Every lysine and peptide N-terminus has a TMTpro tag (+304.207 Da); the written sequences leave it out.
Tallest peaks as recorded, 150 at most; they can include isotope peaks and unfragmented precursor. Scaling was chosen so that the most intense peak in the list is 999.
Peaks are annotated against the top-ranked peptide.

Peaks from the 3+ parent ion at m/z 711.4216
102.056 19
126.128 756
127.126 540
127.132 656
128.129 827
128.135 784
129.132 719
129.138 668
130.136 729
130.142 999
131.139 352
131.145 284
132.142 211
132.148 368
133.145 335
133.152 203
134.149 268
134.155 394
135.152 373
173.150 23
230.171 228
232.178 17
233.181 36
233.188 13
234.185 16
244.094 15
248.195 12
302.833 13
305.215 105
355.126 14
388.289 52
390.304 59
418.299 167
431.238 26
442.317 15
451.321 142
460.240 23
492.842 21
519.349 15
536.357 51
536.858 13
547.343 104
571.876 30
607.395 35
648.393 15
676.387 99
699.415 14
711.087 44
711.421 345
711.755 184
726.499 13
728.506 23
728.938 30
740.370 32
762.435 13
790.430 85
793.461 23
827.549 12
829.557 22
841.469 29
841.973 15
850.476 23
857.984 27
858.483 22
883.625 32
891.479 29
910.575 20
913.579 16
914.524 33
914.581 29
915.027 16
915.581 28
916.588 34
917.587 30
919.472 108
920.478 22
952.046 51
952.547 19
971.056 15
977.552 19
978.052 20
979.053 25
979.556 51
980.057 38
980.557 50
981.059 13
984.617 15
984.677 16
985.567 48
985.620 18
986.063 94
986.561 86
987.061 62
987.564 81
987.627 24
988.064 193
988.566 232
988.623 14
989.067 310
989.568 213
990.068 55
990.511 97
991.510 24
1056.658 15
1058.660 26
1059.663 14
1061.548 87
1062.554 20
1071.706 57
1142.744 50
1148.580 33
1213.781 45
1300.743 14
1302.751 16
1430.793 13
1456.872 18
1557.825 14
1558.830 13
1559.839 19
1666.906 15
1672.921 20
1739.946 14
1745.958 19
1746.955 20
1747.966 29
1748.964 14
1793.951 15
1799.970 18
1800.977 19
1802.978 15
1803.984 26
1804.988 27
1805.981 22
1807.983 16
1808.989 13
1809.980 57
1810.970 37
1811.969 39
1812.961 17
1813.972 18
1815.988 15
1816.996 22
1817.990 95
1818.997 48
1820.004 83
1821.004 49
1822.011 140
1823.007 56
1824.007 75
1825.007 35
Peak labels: 102.06 = imm(E); 126.13 = tag reporter; 127.13 = tag reporter; 127.13 = tag reporter; 128.13 = tag reporter; 128.14 = tag reporter; 129.13 = tag reporter; 129.14 = tag reporter; 130.14 = tag reporter; 130.14 = tag reporter; 131.14 = tag reporter; 131.15 = tag reporter; 132.14 = tag reporter; 132.15 = tag reporter; 133.15 = tag reporter; 133.15 = tag reporter; 134.15 = tag reporter; 134.16 = tag reporter; 135.15 = tag reporter; 305.22 = whole tag; 390.30 = a1; 418.30 = b1; 442.32 = y2++; 451.32 = y1; 492.84 = y3++; 519.35 = a2; 536.36 = y4++; 536.86 = y4++ isotope; 547.34 = b2; 571.88 = y5++; 607.40 = y6++; 648.39 = a3; 676.39 = b3; 711.42 = precursor+++; 711.76 = precursor+++ isotope; 728.94 = y8++; 762.44 = a4; 790.43 = b4; 793.46 = y9++; 841.47 = b10++; 841.97 = b10++ isotope; 857.98 = y10++; 858.48 = y10++ isotope; 883.63 = y2; 891.48 = a5; 919.47 = b5; 920.48 = b5 isotope; 984.68 = y3; 990.51 = b6; 991.51 = b6 isotope; 1061.55 = b7; 1062.55 = b7 isotope; 1071.71 = y4; 1142.74 = y5; 1148.58 = b8; 1213.78 = y6; 1456.87 = y8
Call: LEENEAASTKK (0.99)
PTMs: only the fixed ones
Molecular formula: C74[13C]21H161N17[15N]6O30
Mass error: +5.8 ppm
Bond coverage: 10 of 10
From protein: SUMO-activating enzyme subunit 2 (Uba2, Q9Z1F9)
Taxon: Mus musculus

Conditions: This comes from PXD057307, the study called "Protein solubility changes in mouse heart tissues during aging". Sample origin: Mus musculus. Sample details: material: heart tissue; fraction: 31. Digestion was done with trypsin. The measurements used Q Exactive HF as the mass spectrometer and HCD for fragmentation.